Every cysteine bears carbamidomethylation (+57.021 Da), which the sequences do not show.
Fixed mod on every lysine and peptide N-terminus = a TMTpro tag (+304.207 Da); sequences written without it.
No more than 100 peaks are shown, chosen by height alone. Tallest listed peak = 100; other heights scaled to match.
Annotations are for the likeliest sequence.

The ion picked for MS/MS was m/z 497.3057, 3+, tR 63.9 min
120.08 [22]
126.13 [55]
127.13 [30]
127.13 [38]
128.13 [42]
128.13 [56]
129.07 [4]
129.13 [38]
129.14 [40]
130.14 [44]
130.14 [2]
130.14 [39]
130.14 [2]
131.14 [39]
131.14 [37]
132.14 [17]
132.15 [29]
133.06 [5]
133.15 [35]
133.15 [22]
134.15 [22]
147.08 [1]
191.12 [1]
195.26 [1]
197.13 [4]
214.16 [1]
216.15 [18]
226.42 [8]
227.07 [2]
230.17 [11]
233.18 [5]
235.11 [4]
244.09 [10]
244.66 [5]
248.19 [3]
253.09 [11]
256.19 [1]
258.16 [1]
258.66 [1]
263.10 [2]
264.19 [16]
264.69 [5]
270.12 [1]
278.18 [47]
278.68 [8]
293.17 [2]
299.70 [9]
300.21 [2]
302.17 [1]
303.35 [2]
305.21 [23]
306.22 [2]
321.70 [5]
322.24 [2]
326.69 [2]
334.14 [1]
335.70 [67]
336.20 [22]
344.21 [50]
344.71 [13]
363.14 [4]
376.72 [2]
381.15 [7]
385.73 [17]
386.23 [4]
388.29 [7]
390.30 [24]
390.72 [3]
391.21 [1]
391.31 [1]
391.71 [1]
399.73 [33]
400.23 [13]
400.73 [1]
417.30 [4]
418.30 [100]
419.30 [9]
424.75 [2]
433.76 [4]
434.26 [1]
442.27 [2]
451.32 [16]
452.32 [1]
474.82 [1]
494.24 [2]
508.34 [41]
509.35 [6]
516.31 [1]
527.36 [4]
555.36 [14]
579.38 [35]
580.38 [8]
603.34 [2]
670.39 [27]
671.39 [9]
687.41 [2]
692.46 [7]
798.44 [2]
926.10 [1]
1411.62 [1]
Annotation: reporter ion 126.13 | reporter ion 127.13 | reporter ion 127.13 | reporter ion 128.13 | reporter ion 128.13 | internal AG 129.07 | reporter ion 129.13 | reporter ion 129.14 | reporter ion 130.14 | reporter ion 130.14 | reporter ion 130.14 | reporter ion 130.14 | reporter ion 131.14 | reporter ion 131.14 | reporter ion 132.14 | reporter ion 132.15 | reporter ion 133.15 | reporter ion 133.15 | reporter ion 134.15 | internal DQ 244.09 | internal HD 253.09 | b2^2+ 278.18 | b2^2+ isotope 278.68 | intact tag 305.21 | intact tag isotope 306.22 | b3-H2O^2+ 326.69 | b3^2+ 335.70 | b3^2+ isotope 336.20 | internal HDQ 381.15 | a1 390.30 | b4-H2O^2+ 390.72 | b4-NH3^2+ 391.21 | a1 isotope 391.31 | b4-NH3^2+ isotope 391.71 | b4^2+ 399.73 | b4^2+ isotope 400.23 | b4^2+ 2nd isotope 400.73 | b1 418.30 | b1 isotope 419.30 | y1 451.32 | y1 isotope 452.32 | internal HDQL 494.24 | y2 508.34 | y2 isotope 509.35 | a2 527.36 | b2 555.36 | y3 579.38 | y3 isotope 580.38 | b3 670.39 | b3 isotope 671.39 | y4 692.46 | b4 798.44
Possible peptides:
1) LHDQLAGK: firm
Elemental formula: C54[13C]14H114N14[15N]4O18
Precursor mass error: +2.9 ppm
Intensity explained: 81%
Protein: Phosphatidylethanolamine-binding protein 1 (Pebp1, P31044)
Protein positions: 180-187
Observed mass: 1488.895 Da

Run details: Sample source (organism): Rattus norvegicus. The sample: material: whole brain. Proteins were digested with trypsin. Spectra were recorded on Orbitrap Fusion using HCD fragmentation.